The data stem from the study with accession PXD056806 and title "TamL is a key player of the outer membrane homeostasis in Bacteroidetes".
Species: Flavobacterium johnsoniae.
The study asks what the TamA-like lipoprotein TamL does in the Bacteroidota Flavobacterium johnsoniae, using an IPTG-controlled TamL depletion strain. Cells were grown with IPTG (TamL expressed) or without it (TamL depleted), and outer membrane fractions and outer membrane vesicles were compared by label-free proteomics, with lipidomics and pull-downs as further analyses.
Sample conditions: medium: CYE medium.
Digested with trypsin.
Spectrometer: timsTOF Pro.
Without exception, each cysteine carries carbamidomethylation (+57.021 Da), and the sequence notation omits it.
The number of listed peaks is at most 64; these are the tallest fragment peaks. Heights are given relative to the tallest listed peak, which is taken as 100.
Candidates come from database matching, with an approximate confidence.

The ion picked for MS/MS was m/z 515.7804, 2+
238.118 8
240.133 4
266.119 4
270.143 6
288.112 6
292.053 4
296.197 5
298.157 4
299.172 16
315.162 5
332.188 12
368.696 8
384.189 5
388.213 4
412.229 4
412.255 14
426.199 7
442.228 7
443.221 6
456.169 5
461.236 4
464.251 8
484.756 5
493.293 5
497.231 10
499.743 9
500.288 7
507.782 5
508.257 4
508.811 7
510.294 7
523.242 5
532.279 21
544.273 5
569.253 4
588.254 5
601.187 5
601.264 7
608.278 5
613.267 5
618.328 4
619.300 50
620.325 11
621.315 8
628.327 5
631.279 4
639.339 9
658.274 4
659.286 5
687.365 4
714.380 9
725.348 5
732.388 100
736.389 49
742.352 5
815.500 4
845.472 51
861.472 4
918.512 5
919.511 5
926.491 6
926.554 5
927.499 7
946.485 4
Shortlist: {"NALLSAENAK": "99%"}
Molecular formula: C43H75N13O16; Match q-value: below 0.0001
What each peak is:
ion	m/z
y7	732.388
y8	845.472
y6	619.300
y5	532.279
b3	299.172
b4	412.255
y3	332.188
y7-H2O	714.380
y4-H2O	443.221
y3-NH3	315.162
y4	461.236